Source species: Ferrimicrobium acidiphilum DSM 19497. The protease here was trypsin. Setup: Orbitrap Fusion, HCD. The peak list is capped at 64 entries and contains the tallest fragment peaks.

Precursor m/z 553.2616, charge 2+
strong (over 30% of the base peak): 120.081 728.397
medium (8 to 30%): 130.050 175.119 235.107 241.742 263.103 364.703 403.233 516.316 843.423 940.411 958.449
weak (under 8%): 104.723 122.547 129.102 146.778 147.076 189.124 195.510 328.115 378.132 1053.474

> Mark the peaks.
120.081 (imm(F)) | 175.119 (y1) | 235.107 (a2) | 263.103 (b2) | 328.115 (DDP internal) | 364.703 (y6++) | 378.132 (b3) | 403.233 (y3) | 516.316 (y4) | 728.397 (y6) | 843.423 (y7) | 958.449 (y8)

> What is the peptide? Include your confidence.
FDDPDLLDR
Match confidence: 0.99
Other candidates: none close

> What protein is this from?
Acryloyl-CoA reductase (NADH) (acrC, A0A0D8FYG6), residues 292 to 300.

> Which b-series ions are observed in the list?
b2 and b3.

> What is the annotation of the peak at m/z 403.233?
m/z 403.233 is identified as y3, representing the last 3 residues (LDR), charge 1+.